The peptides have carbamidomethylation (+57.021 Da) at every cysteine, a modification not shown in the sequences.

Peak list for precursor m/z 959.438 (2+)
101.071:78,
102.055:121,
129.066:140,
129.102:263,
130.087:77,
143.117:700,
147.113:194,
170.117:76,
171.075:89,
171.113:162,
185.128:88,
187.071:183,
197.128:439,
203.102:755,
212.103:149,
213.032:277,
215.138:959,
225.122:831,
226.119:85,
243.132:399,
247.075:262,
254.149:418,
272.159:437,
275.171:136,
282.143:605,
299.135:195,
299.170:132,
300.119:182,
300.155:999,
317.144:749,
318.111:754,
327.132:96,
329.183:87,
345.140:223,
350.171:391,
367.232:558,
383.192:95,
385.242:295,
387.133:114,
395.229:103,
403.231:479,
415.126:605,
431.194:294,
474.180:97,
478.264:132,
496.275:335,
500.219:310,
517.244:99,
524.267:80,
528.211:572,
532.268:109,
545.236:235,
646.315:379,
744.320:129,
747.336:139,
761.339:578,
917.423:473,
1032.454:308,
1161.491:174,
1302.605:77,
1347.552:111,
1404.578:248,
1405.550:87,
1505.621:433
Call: EIGITGGEEDGVNNEAADK, 0.99
Chemical formula: C77H124N22O35
Theoretical neutral mass: 1916.8599 Da
Backbone bonds with an ion: 10 of 18
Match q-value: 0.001
Cleavage: one end was not made by the enzyme
Order not shown by the fragments: E1-I2, G7-E8, G11-V12, N13-D18
Labelled peaks: 102.055 -> a1 | 129.102 -> y1-H2O | 130.087 -> y1-NH3 | 147.113 -> y1 | 215.138 -> a2 | 225.122 -> b2-H2O | 243.132 -> b2 | 272.159 -> a3 | 282.143 -> b3-H2O | 300.155 -> b3 | 345.140 -> int(TGGE) | 385.242 -> int(IGIT) | 395.229 -> b4-H2O | 496.275 -> b5-H2O | 744.320 -> y7-NH3 | 761.339 -> y7 | 917.423 -> y9 | 1032.454 -> y10 | 1161.491 -> y11 | 1347.552 -> y13 | 1404.578 -> y14 | 1505.621 -> y15

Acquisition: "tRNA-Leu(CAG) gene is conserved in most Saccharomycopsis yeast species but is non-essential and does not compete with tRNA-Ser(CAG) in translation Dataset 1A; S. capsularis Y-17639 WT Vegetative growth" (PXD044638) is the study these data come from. Origin (species): Saccharomycopsis capsularis. The sample: strain: NRRL Y-17639; genotype: wild type; material: cells; medium: YPD agar; time: vegetative growth, 3 days. The enzyme used for digestion was trypsin. MS used: Q Exactive. The software merged each recognised isotope cluster into one peak at charge 1.